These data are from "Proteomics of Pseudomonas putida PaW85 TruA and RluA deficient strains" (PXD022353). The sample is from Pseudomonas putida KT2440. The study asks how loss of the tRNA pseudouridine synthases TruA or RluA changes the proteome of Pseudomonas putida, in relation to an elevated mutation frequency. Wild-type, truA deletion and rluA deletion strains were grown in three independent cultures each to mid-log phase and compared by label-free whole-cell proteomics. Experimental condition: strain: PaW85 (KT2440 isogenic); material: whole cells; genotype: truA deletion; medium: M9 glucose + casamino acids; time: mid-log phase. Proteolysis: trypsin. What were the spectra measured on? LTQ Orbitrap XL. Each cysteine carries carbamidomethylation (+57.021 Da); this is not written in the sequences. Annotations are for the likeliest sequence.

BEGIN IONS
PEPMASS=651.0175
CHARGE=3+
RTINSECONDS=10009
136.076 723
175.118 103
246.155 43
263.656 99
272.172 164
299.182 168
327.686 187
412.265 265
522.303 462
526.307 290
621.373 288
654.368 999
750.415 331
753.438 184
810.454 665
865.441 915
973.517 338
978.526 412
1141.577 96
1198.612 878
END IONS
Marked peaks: immonium Y 136.076; y1 175.118; y2 246.155; b5++ 263.656; b3 299.182; b6++ 327.686; b4 412.265; y4 522.303; b5 526.307; y5 621.373; b6 654.368; y6 750.415; b7 753.438; b8 810.454; y7 865.441; b9 973.517; y8 978.526; y9 1141.577; y10 1198.612
Putative IDs:
  RAALNQVGYLDEVYLAR [0.99]
PTMs: none
Bond coverage: 13 of 16
Taxon: Pseudomonas putida
Residues the ladder does not order: R1-A3, Y14-L15